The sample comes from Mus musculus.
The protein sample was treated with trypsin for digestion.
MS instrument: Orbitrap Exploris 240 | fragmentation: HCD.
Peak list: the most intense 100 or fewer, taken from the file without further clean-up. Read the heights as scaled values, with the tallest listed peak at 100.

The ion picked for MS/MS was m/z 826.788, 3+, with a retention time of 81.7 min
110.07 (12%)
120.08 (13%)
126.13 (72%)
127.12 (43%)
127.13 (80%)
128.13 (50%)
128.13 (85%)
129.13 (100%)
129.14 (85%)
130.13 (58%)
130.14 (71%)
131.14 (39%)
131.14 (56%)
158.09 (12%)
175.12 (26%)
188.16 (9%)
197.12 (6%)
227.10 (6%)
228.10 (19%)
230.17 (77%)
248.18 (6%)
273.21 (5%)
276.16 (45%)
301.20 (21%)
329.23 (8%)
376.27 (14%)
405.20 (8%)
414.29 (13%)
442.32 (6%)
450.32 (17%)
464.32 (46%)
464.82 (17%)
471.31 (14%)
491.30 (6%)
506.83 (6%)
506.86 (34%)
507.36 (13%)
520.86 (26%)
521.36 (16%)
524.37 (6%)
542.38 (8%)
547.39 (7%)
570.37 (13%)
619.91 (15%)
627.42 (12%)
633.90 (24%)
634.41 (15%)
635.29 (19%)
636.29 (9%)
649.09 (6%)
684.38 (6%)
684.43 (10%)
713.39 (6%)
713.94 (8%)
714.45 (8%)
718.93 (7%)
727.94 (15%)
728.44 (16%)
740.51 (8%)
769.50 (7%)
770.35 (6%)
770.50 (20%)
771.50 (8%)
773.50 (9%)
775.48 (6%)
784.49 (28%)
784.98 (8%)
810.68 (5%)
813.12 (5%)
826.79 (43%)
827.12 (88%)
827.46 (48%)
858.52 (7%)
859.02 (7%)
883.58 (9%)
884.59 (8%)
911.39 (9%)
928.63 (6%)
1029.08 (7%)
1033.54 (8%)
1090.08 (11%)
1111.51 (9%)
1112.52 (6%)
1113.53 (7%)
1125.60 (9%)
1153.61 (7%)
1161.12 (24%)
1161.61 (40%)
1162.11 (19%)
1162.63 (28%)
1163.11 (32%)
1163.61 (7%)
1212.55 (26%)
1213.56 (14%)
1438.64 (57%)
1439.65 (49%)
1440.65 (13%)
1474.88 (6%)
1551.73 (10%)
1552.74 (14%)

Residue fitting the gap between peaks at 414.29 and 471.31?
Measured gap 57.02 versus residue mass 57.02: a match to glycine (G).

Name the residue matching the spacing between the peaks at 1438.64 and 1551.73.
A residue mass of 113.08, that of leucine or isoleucine (L/I), matches the observed gap of 113.09.

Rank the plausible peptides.
[+229.1629]-ALGVK[+229.1629]LPETSLFETEETR
Assignment confidence: 0.99

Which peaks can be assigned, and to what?
120.08 [immonium F], 126.13 [reporter], 127.12 [reporter], 127.13 [reporter], 128.13 [reporter], 128.13 [reporter], 129.13 [reporter], 129.14 [reporter], 130.13 [reporter], 130.14 [reporter], 131.14 [reporter], 131.14 [reporter], 158.09 [y1-NH3], 175.12 [y1], 227.10 [internal PE], 230.17 [tag ion], 273.21 [a1], 276.16 [y2], 301.20 [b1], 405.20 [y3], 414.29 [b2], 464.32 [b5²⁺], 464.82 [b5²⁺ isotope], 471.31 [b3], 520.86 [b6²⁺], 521.36 [b6²⁺ isotope], 542.38 [a4], 570.37 [b4], 633.90 [b8²⁺], 634.41 [b8²⁺ isotope], 635.29 [y5], 636.29 [y5 isotope], 684.43 [b9²⁺], 718.93 [b10-H2O²⁺], 727.94 [b10²⁺], 728.44 [b10²⁺ isotope], 775.48 [b11-H2O²⁺], 784.49 [b11²⁺], 784.98 [b11²⁺ isotope], 826.79 [precursor³⁺], 827.12 [precursor³⁺ isotope], 827.46 [precursor³⁺ 2nd isotope], 911.39 [y7], 1111.51 [y9], 1112.52 [y9 isotope], 1113.53 [y9 2nd isotope], 1212.55 [y10], 1213.56 [y10 isotope], 1438.64 [y12], 1439.65 [y12 isotope], 1440.65 [y12 2nd isotope], 1551.73 [y13], 1552.74 [y13 isotope]